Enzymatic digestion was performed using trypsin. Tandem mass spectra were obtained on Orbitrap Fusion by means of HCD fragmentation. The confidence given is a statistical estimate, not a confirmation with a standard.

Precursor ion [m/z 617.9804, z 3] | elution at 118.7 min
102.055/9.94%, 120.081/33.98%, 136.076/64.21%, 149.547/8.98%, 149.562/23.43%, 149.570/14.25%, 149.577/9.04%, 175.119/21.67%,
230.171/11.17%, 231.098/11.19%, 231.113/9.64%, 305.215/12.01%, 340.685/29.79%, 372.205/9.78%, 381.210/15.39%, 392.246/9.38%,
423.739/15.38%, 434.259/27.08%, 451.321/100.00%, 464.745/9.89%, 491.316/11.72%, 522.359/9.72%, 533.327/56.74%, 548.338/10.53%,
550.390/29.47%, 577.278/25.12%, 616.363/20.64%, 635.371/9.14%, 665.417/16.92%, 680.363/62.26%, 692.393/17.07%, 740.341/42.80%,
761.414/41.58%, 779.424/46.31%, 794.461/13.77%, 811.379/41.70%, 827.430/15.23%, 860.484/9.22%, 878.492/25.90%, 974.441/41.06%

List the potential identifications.
(+304.21)-SVGSGSVYAYGVMDR - 0.99

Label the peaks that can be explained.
{"136.076": "immonium Y", "175.119": "y1", "305.215": "tag ion", "392.246": "b1", "491.316": "b2", "548.338": "b3", "577.278": "y5", "635.371": "b4", "692.393": "b5", "740.341": "y6", "761.414": "b6-H2O", "779.424": "b6", "811.379": "y7", "860.484": "b7-H2O", "878.492": "b7", "974.441": "y8"}

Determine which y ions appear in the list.
y1, y5, y6, y7 and y8.

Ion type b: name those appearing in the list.
b1, b2, b3, b4, b5, b6 and b7.